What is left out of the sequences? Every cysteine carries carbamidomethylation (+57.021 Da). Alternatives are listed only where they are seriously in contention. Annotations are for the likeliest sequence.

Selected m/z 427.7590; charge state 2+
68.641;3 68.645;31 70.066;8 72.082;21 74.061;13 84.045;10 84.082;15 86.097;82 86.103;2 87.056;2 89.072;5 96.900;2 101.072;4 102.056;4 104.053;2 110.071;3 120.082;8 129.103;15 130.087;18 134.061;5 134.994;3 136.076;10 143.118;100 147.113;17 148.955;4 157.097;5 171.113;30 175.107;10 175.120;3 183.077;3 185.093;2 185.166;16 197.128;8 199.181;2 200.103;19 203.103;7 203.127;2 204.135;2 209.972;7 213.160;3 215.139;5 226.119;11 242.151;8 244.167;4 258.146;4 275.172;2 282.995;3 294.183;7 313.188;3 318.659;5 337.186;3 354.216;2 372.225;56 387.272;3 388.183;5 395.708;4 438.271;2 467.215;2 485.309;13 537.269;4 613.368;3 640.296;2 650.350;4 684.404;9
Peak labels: 147.113 [y1 +K], 275.172 [y2 +Q], 372.225 [y3 +P], 485.309 [y4 +I], 613.368 [y5 +Q], 684.404 [y6 +A], 171.113 [b2 +GL], 242.151 [b3 +A], 129.103 [y1-H2O], 130.087 [y1-NH3], 258.146 [y2-NH3], 354.216 [y3-H2O], 143.118 [a2], 200.103 [internal AQ], 226.119 [internal PQ], 313.188 [internal LAQ], 70.066 [immonium P], 84.045 [immonium Q-NH3], 84.082 [immonium K-NH3], 86.097 [immonium L/I], 101.072 [immonium Q]
Putative IDs:
  GLAQIPQK - 0.99
Modified residues: none; Molecular formula: C38H67N11O11; Monoisotopic mass: 853.5022 Da; Mass error: +1.5 ppm; Intensity explained: 64%; Backbone bonds with an ion: 6 of 7; From protein: UDP-glucuronosyltransferase (Ugt2b34, Q8K154); Residues: 330-337; Taxon: Mus musculus; Termini: one end was not made by the enzyme

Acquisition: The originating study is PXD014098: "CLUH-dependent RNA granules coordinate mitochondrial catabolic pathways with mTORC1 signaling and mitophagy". The sample comes from Mus musculus. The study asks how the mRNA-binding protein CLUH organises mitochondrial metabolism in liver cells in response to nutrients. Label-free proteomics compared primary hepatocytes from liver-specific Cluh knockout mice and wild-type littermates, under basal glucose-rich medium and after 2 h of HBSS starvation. Experimental condition: material: primary hepatocytes; genotype: liver-specific Cluh knockout. Proteins were proteolysed with trypsin. MS2 spectra: HCD, acquired on Q Exactive.